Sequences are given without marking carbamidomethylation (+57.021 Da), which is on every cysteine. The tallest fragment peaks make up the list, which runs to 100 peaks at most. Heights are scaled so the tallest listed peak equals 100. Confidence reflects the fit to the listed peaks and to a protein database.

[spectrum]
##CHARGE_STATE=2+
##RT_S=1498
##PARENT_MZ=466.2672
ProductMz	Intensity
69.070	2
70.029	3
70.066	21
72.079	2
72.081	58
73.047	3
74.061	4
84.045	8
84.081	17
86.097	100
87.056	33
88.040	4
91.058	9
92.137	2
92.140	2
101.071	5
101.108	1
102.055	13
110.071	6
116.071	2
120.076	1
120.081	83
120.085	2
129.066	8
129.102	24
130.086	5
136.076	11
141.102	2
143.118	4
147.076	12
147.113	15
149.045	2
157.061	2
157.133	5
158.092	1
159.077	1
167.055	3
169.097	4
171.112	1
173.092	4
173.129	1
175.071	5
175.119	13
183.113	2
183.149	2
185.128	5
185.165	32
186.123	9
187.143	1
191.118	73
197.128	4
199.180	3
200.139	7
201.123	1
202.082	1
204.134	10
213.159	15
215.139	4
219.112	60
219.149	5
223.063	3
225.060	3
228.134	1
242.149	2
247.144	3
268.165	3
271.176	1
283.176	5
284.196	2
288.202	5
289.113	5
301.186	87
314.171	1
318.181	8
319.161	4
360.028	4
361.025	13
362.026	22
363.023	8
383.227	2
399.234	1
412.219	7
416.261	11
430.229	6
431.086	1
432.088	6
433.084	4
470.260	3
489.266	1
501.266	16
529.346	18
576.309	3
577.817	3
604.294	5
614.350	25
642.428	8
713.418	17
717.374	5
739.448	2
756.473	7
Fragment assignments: y1 +K (147.113), y2 +G (204.134), y3 +P (301.186), y4 +E (430.229), y5 +A (501.266), y6 +L (614.350), y7 +V (713.418), b2 +AF (219.112), b3 +V (318.181), y1-H2O (129.102), y1-NH3 (130.086), y2-H2O (186.123), y3-H2O (283.176), y4-H2O (412.219), a2 (191.118), internal-LA-CO (157.133), internal-LA (185.128), internal-VL-CO (185.165), internal-VL (213.159), internal-FV-CO (219.149), internal-FV (247.144), internal-VLA (284.196), internal-LAE (314.171), immonium P (70.066), immonium V (72.081), immonium E-H2O (84.045), immonium K-NH3 (84.081), immonium L/I (86.097), immonium K (101.108), immonium E (102.055), immonium F (120.081)
Top hit: AFVLAEPGK (0.99)
Formula: C44H70N10O12
Calculated mass: 930.5175 Da
Precursor error: +2.6 ppm
Neutral mass: 930.520 Da
Order not shown by the fragments: A1-F2

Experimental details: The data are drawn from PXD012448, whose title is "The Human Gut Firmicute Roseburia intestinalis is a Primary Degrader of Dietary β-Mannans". Sample origin: Roseburia intestinalis L1-82. Conditions of this sample: strain: L1-82; genome: PRJNA30005; medium: YCFA with 0.5% glucose; time: mid-exponential phase. The digest was prepared with trypsin. Instrument: Q Exactive, HCD.